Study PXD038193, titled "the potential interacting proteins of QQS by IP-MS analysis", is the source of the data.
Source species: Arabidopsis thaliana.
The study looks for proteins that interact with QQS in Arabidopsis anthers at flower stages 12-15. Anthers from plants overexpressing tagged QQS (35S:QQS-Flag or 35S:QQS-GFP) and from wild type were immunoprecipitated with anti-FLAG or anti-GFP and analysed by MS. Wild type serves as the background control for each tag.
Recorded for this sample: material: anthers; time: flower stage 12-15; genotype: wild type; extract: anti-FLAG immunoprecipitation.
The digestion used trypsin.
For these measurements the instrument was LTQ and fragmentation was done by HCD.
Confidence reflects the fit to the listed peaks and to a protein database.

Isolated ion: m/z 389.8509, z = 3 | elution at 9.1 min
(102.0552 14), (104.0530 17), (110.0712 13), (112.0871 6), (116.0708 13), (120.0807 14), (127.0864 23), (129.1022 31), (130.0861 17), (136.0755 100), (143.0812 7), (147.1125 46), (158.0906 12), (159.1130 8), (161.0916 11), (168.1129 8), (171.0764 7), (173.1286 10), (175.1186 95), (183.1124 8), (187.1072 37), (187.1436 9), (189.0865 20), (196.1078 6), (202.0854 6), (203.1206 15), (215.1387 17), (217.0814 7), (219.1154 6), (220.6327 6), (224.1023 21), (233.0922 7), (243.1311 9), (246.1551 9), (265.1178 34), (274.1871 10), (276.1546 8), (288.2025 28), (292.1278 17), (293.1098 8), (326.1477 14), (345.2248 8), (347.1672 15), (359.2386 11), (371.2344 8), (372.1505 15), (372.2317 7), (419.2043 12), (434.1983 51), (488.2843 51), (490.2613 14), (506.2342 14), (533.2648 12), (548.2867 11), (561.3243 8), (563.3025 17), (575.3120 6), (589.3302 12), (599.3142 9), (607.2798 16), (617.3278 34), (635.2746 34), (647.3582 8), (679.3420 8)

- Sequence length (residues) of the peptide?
  Number of residues: 10.

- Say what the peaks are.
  {"175.1186": "y1", "347.1672": "y3", "434.1983": "y4", "533.2648": "y5", "419.2043": "b3", "506.2342": "b4", "635.2746": "b5", "158.0906": "y1-NH3", "607.2798": "a5", "102.0552": "immonium E", "112.0871": "immonium R-NH3", "120.0807": "immonium F"}

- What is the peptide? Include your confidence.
  1. RFDSEVSGDR (confidence 0.99)

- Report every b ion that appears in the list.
  b3, b4 and b5.

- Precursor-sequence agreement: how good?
  The theoretical m/z is 389.8511, which gives an error of -0.6 ppm.

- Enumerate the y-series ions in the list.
  y1, y3, y4 and y5.